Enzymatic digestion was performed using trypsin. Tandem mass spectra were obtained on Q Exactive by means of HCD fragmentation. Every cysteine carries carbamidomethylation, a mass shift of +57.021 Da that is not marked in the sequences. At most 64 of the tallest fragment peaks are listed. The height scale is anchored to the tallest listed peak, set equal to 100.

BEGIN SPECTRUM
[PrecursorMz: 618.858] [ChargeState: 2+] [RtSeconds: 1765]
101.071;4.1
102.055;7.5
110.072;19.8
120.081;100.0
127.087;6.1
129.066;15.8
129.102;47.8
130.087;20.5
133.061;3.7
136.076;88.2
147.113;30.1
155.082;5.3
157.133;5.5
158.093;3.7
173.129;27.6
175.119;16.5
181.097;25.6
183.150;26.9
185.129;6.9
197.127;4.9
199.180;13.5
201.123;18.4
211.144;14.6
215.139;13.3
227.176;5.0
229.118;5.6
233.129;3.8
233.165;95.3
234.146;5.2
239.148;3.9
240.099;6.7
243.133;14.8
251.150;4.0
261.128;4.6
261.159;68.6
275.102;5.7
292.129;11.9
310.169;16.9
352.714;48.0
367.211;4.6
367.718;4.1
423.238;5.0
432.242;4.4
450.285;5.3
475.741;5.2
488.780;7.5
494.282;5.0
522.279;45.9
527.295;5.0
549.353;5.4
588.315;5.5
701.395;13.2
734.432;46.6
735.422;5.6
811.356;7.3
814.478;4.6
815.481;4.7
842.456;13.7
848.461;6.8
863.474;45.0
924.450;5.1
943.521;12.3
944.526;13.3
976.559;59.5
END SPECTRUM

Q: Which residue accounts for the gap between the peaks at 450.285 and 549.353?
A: Peak-to-peak difference 99.068; matches valine (V), residue mass 99.068.

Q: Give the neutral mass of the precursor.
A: (m/z − 1.00728) × 2 = 1235.701 Da.

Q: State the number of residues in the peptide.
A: 10 residues long.

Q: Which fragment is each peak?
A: 147.113 y1, 450.285 y3, 549.353 y4, 734.432 y6, 367.718 y6(2+), 863.474 y7, 432.242 y7(2+), 976.559 y8, 488.780 y8(2+), 261.159 b2, 129.102 y1-H2O, 130.087 y1-NH3, 423.238 y7-H2O(2+), 233.165 a2, 199.180 internal LL-CO, 215.139 internal LE-CO, 227.176 internal LL, 243.133 internal LE, 101.071 imm. Q, 102.055 imm. E, 120.081 imm. F

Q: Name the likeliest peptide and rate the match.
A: {"FLLEGQVFRK": "very strong"}

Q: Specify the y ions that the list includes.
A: y1, y3, y4, y6, y7 and y8.

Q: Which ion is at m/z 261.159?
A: m/z 261.159 = b2; the first 2 residues (FL), charge 1+.